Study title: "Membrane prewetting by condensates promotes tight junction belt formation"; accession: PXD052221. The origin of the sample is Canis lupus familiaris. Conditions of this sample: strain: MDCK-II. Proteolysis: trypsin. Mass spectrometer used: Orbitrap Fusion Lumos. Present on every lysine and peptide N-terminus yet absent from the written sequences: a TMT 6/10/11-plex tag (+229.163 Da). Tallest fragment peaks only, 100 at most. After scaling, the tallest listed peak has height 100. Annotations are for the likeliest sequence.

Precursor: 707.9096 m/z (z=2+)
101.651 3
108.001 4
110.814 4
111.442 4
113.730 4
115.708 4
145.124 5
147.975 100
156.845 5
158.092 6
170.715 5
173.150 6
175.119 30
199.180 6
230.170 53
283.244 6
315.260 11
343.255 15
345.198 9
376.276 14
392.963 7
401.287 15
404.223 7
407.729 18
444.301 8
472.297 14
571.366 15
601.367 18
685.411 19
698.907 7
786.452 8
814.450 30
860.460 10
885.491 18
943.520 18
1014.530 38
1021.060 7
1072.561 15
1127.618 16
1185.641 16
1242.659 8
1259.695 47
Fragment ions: 175.12 [y1+], 401.29 [y3+], 601.37 [y5+], 943.52 [y8+], 1072.56 [y9+], 343.26 [b1+], 472.30 [b2+], 571.37 [b3+], 685.41 [b4+], 814.45 [b5+], 885.49 [b6+], 1014.53 [b7+], 1127.62 [b8+], 158.09 [y1-NH3+], 315.26 [a1+], 444.30 [a2+], 786.45 [a5+], 698.91 [precursor-H2O++], 230.17 [intact tag]
Assignment: LEVNEAELLR, probability 0.99
Mods: only the fixed ones
Precursor error: +1.1 ppm
Precursor neutral mass: 1413.805 Da